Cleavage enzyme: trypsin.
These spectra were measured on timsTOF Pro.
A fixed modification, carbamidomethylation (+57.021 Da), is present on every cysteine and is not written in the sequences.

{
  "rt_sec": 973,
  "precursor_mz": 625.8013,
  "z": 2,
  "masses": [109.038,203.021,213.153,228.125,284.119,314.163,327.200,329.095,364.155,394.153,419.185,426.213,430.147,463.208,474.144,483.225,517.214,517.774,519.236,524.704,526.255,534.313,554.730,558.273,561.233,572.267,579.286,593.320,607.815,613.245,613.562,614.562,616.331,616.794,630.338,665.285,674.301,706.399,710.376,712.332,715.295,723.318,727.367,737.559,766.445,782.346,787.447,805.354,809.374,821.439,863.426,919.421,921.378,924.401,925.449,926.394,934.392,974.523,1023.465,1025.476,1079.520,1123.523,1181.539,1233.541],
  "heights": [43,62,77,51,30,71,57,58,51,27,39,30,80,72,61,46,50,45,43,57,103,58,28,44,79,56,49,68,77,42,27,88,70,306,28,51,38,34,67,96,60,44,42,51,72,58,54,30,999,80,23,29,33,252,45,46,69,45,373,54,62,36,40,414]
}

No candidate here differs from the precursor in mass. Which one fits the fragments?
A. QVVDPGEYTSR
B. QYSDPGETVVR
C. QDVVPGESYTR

Best fit: A
Series b and y, matched ions: 5 for A, 0 for B and 3 for C.

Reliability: near certain
Assigned peaks: 327.200 = b3; 526.255 = y4; 616.794 = prec-18^2; 809.374 = y7; 924.401 = y8; 1023.465 = y9